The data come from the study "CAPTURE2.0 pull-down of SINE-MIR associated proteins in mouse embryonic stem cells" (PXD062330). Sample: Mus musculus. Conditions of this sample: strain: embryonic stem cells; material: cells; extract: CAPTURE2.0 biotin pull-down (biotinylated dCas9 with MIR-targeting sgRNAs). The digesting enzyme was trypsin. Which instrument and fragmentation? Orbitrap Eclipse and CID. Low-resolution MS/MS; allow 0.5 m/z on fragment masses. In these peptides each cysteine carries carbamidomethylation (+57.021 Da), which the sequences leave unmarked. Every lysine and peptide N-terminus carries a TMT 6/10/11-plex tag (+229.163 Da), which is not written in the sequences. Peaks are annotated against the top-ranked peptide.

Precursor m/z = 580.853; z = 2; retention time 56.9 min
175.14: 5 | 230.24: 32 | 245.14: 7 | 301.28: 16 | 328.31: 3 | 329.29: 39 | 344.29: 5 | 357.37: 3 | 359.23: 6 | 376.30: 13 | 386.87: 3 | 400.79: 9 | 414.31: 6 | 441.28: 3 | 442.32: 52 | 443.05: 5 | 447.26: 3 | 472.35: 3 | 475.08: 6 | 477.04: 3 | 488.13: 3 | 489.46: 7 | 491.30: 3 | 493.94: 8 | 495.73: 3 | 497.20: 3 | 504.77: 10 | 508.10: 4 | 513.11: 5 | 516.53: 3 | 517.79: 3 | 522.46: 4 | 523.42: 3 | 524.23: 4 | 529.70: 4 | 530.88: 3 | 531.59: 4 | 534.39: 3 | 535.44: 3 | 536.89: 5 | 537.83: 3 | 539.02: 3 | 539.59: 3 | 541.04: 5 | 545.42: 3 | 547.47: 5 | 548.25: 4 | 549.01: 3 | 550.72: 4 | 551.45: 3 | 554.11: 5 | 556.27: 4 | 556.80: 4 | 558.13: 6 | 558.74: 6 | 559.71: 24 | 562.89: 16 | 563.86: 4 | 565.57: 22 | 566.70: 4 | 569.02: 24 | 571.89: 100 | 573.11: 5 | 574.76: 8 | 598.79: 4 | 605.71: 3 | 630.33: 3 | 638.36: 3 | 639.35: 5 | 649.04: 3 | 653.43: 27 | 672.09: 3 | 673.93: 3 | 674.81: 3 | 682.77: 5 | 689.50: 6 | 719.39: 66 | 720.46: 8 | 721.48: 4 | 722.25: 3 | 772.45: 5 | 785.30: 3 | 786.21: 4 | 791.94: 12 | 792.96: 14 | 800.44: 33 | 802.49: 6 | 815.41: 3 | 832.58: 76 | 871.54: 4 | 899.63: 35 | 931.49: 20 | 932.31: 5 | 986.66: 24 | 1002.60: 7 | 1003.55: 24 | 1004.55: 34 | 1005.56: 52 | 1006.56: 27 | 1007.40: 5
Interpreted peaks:
571.89 parent-H2O++
832.58 y7
719.39 y6
442.32 b2
329.29 b1
899.63 b6
800.44 b5
653.43 b4
986.66 b7
301.28 a1
720.46 y6 M+1
245.14 y2-NH3
414.31 a2
175.14 y1
491.30 y4-NH3
Best candidate: VLPNFVSR [almost certain, 99%]
Modifications: only the fixed ones | Calculated mass: 1159.6916 Da | Explained intensity: 45% | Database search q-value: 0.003 | Protein's organism: Mus musculus | Neutral mass: 1159.691 Da | Stretches of unproven order: P3-N4